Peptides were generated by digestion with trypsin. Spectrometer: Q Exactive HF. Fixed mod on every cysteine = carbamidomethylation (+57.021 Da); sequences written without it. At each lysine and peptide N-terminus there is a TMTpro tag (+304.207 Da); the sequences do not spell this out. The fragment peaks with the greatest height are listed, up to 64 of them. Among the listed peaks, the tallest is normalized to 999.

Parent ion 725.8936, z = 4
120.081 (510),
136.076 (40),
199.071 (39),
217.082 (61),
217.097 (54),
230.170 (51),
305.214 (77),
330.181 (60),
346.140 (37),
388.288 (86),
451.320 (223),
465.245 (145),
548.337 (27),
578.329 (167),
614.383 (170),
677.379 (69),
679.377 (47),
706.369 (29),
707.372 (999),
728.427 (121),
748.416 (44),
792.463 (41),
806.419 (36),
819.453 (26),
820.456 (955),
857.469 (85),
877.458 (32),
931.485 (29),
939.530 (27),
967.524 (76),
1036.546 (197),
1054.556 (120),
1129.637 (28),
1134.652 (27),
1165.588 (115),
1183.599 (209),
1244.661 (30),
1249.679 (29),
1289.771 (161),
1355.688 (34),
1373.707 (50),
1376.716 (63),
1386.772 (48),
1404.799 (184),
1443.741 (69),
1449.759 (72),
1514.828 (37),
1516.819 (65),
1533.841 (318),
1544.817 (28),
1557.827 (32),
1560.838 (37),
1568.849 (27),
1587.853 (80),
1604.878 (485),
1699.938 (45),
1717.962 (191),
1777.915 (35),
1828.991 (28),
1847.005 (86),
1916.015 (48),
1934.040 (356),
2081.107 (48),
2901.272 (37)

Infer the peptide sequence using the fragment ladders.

The precursor ion at m/z 725.8936 carries charge 4+, so its neutral mass is 2899.545 Da.

Series: y; read from: C-terminus; start: water plus a proton (19.018):
y1 451.320: +432.302 = K(+304.21)
y2 614.383: +163.063 = Y
y3 728.427: +114.044 = N
y4 857.469: +129.042 = E
y5 1289.771: +432.302 = K(+304.21)
y6 1404.799: +115.028 = D
y7 1533.841: +129.042 = E
y8 1604.878: +71.037 = A
y9 1717.962: +113.084 = L/I
y10 1847.005: +129.043 = E
y11 1934.040: +87.035 = S
y12 2081.107: +147.067 = F
From the last y ion to the whole peptide (MH+): 819.45 = residues not identified by this step

b ions read from the N-terminal end; the starting point is a proton (1.007):
b1 465.245: +464.238 = C(+57.02) with the terminal +304.21
b2 578.329: +113.084 = L/I
b3 707.372: +129.043 = E
b4 820.456: +113.084 = L/I
b5 967.524: +147.068 = F
b6 1054.556: +87.032 = S
b7 1183.599: +129.043 = E

CLELFSELAEDKENYK, calculated mass 2899.546 Da, is the peptide that was matched. These steps cannot tell L from I.

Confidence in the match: 99%
Peaks accounted for:
120.081,imm F
136.076,imm Y
199.071,int SE-H2O
217.082,int SE
305.214,tag ion
451.320,y1
465.245,b1
548.337,int DK
578.329,b2
614.383,y2
677.379,int EDK
679.377,a3
707.372,b3
728.427,y3
748.416,int AEDK
792.463,a4
806.419,int EDKE
820.456,b4
857.469,y4
939.530,a5
967.524,b5
1036.546,b6-H2O
1054.556,b6
1165.588,b7-H2O
1183.599,b7
1289.771,y5
1404.799,y6
1516.819,y7-NH3
1533.841,y7
1587.853,y8-NH3
1604.878,y8
1699.938,y9-H2O
1717.962,y9
1828.991,y10-H2O
1847.005,y10
1916.015,y11-H2O
1934.040,y11
2081.107,y12